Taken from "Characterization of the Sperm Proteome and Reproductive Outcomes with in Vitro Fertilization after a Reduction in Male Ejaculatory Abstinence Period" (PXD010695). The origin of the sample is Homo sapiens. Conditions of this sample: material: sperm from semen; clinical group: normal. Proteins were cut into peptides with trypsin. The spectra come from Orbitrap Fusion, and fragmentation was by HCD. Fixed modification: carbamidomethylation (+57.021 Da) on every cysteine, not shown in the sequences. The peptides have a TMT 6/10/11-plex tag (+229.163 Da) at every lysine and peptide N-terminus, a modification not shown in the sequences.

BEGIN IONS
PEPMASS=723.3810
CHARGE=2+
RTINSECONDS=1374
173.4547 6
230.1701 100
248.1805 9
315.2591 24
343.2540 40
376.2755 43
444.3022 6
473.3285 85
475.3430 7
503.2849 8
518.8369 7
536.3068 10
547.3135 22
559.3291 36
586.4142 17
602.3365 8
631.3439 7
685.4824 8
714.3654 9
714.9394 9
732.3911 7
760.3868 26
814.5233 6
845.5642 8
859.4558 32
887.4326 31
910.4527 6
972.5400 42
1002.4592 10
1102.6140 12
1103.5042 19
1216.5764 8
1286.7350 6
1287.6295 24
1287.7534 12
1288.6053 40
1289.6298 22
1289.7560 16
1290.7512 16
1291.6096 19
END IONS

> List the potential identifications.
  LTDYGMCK - 0.95

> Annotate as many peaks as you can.
376.2755 = y1 +K; 536.3068 = y2 +C; 887.4326 = y5 +YGM; 1002.4592 = y6 +D; 1103.5042 = y7 +T; 343.2540 = b1 +L; 444.3022 = b2 +T; 559.3291 = b3 +D; 910.4527 = b6 +YGM; 315.2591 = a1; 230.1701 = cleaved tag
Likely also present: ICQEVLPK [z=2] - 473.3285 = y2; 503.2849 = b2; 586.4142 = y3; 631.3439 = b3; 685.4824 = y4; 760.3868 = b4; 814.5233 = y5; 859.4558 = b5; 972.5400 = b6; 1102.6140 = y7